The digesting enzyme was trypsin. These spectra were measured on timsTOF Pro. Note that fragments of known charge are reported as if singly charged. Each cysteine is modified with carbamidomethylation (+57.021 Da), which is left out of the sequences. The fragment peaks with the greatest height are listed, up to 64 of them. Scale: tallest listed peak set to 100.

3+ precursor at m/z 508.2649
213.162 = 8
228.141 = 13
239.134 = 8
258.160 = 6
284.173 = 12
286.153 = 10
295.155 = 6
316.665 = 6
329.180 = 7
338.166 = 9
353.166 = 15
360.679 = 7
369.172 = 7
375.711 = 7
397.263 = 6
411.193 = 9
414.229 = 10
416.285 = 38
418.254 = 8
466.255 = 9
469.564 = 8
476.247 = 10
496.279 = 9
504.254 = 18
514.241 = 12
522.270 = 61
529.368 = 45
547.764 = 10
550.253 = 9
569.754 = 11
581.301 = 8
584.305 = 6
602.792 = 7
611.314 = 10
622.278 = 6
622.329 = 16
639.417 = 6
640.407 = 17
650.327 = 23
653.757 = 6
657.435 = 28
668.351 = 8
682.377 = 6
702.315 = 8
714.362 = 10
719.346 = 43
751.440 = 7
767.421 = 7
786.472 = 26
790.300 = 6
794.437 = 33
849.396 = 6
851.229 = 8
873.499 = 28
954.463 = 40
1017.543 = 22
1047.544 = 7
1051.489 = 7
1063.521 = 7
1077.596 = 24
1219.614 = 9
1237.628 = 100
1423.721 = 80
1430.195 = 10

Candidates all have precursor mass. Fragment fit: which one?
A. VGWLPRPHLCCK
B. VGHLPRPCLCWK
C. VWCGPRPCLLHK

Best fit: C
Matching the b and y ions to the spectrum gives 1 for A, 1 for B and 7 for C.

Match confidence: very high, 98%
Interpreted peaks: 258.160 a2; 284.173 y2; 286.153 b2; 397.263 y3; 611.314 b10-H2O 2+; 767.421 y6; 1077.596 y9; 1237.628 y10; 1423.721 y11